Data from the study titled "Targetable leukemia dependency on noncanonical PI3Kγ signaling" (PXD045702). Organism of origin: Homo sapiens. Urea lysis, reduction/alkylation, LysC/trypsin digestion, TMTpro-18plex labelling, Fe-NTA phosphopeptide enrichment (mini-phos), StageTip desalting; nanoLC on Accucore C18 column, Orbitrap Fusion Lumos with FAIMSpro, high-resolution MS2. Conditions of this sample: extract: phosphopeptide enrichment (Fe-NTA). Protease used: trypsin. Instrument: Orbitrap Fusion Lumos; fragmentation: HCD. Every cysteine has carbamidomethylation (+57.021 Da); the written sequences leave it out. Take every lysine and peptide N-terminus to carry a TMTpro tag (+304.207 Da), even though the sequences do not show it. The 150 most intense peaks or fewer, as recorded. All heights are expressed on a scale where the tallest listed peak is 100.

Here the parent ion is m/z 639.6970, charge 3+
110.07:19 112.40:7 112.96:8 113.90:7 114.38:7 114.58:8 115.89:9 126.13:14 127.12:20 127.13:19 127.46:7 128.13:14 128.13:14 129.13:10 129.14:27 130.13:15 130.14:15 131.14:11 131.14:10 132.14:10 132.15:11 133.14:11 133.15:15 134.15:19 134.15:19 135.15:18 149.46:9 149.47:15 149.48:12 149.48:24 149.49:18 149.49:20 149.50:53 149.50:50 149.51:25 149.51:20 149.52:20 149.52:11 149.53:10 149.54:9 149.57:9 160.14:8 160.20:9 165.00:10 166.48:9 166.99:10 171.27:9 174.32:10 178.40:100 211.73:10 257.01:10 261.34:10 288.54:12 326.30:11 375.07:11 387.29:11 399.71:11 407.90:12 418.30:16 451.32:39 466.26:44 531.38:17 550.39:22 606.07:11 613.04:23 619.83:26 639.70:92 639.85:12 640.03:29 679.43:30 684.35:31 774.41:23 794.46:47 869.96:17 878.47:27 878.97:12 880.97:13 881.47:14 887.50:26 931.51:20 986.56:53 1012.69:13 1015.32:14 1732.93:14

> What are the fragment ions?
110.07 (imm H) | 126.13 (tag reporter) | 127.12 (tag reporter) | 127.13 (tag reporter) | 128.13 (tag reporter) | 128.13 (tag reporter) | 129.13 (tag reporter) | 129.14 (tag reporter) | 130.13 (tag reporter) | 130.14 (tag reporter) | 131.14 (tag reporter) | 131.14 (tag reporter) | 132.14 (tag reporter) | 132.15 (tag reporter) | 133.14 (tag reporter) | 133.15 (tag reporter) | 134.15 (tag reporter) | 134.15 (tag reporter) | 135.15 (tag reporter) | 418.30 (b1) | 451.32 (y1) | 466.26 (y5++) | 531.38 (b2) | 550.39 (y2) | 619.83 (b7++) | 639.70 (parent+++) | 640.03 (parent+++ isotope) | 679.43 (y3) | 684.35 (b8++) | 774.41 (b3) | 794.46 (y4) | 887.50 (b4) | 931.51 (y5) | 986.56 (b5)

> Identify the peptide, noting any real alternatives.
{"IIY(+79.97)IVHDEVK": "99%"}

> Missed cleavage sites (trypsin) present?
No missed cleavages.

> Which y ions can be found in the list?
y1, y2, y3, y4 and y5.

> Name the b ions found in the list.
b1, b2, b3, b4, b5, b7 and b8.